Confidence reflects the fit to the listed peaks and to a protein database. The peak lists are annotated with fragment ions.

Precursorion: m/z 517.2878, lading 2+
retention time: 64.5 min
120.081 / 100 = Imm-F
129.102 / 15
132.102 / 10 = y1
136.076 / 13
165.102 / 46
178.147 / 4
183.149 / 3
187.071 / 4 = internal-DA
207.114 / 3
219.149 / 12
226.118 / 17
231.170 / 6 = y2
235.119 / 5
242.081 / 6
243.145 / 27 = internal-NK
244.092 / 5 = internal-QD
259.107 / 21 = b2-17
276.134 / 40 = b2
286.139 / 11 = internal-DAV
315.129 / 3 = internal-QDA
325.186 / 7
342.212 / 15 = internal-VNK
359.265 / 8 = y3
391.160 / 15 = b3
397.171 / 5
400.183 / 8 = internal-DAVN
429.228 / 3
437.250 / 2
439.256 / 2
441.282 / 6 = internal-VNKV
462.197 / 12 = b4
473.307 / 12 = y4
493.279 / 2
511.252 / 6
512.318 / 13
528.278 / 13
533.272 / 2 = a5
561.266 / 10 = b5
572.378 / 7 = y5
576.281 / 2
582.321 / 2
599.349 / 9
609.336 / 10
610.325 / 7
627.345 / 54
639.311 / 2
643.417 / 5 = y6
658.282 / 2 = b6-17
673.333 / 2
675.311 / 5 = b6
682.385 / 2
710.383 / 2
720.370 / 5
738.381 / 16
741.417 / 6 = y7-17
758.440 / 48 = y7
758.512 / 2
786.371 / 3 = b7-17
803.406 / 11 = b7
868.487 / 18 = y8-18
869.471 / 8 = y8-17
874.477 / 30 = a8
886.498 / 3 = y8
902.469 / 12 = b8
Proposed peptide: FQDAVNKVL (0.99)
PTMs: none | Chemical formula: C47H76N12O14 | Calculated mass: 1032.5604 Da

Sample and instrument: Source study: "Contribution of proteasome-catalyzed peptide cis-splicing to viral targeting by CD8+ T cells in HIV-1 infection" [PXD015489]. Sample origin: Homo sapiens. Sample details: strain: CD4.221 HLA-C*03:03 transfectant; material: B cell line cells; treatment: HIV-1 NL4-3 infection; extract: HLA class I-bound peptides (W6/32 immunoprecipitation). Protease: none. Spectra from Orbitrap Fusion Lumos.